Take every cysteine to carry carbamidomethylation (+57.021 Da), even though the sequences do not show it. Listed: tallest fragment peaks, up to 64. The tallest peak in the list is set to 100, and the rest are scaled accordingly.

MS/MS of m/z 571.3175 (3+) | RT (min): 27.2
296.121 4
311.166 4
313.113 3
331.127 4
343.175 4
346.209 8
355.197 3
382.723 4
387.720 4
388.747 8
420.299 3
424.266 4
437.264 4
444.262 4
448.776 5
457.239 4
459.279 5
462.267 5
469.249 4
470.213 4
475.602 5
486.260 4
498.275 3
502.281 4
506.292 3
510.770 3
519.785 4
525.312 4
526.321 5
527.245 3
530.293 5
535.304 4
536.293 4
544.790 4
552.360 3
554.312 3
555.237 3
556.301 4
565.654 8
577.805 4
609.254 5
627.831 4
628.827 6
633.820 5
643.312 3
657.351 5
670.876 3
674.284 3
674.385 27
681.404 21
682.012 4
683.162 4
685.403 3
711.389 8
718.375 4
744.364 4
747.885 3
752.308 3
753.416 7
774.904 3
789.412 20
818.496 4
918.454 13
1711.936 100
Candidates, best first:
1. EGRPIKIEN(+0.98)NTIAGAK	good
Modifications: deamidation on N9 | Monoisotopic mass: 1710.9264 Da | Mass error: +2.5 ppm | Organism: Flavobacterium johnsoniae | Neutral mass: 1710.931 Da | Stretches of unproven order: E1-R3, P4-K6, N10-I12, A13-K16
Assignments: y4 (346.209), y7 +NTI (674.385), y8 +N(+0.98) (789.412), y9 +E (918.454), b3 +EGR (343.175), b6 +PIK (681.404), b8 2+ +IE (462.267), b9 2+ +N(+0.98) (519.785), y7-NH3 (657.351), b5-H2O (535.304), b7-H2O 2+ (388.747), b15-NH3 2+ (774.904), prec (1711.936), int. N(+0.98)NT-H2O (313.113), int. N(+0.98)NT (331.127), int. GRPI (424.266), int. KIEN(+0.98) (486.260)

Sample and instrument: Sample organism: Flavobacterium johnsoniae. Experimental condition: medium: CYE medium. Protease used: trypsin. The measurements were made on timsTOF Pro.